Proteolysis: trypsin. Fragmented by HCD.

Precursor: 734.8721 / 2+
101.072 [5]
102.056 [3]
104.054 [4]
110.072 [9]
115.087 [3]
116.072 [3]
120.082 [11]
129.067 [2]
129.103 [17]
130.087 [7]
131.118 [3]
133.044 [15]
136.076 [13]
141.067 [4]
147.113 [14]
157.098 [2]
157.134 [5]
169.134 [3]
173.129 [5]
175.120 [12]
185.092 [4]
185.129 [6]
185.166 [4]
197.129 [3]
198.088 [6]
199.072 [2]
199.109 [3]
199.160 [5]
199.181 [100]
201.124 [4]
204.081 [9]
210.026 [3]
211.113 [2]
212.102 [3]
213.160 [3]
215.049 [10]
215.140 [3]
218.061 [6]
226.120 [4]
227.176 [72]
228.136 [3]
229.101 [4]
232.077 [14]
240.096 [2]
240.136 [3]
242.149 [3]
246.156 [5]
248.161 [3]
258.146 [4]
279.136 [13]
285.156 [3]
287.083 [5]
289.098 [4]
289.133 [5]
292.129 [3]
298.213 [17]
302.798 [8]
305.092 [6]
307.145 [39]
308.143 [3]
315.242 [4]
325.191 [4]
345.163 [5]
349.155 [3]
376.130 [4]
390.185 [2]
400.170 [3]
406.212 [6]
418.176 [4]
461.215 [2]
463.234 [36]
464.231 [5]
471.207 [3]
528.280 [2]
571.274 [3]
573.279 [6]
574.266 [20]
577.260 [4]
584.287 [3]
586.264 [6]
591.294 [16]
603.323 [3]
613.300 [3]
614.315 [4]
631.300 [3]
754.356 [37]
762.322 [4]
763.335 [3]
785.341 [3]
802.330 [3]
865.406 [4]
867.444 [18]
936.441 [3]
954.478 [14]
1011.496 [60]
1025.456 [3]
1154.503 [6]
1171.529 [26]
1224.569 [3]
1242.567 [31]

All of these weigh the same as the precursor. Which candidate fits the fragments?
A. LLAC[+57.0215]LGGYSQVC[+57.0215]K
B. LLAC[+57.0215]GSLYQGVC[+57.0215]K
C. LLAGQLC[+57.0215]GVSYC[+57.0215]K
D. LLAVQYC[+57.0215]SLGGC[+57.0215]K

Answer: B

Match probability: 99%
Matched peaks: immonium Q 101.072, y1-H2O 129.103, y1-NH3 130.087, immonium C(cam) 133.044, immonium Y 136.076, y1 147.113, int GV 157.098, int LA-CO 157.134, int SL-CO 173.129, int LA 185.129, a2 199.181, int SL 201.124, int AC[+57.0215]-CO 204.081, int C[+57.0215]G 218.061, b2 227.176, int AC[+57.0215] 232.077, int GSL-H2O 240.136, int GSL 258.146, int QGV 285.156, int C[+57.0215]GS-H2O 287.083, int AC[+57.0215]G 289.098, y2-H2O 289.133, int YQ 292.129, b3 298.213, int C[+57.0215]GS 305.092, y2 307.145, int LAC[+57.0215] 345.163, int YQG 349.155, int AC[+57.0215]GS 376.130, y3 406.212, int C[+57.0215]GSL 418.176, y4 463.234, y5-NH3 574.266, y10-H2O++ 577.260, b6-H2O 584.287, y10++ 586.264, y5 591.294, y6 754.356, y7 867.444, y8 954.478, y9 1011.496, y10-NH3 1154.503, y10 1171.529, y11 1242.567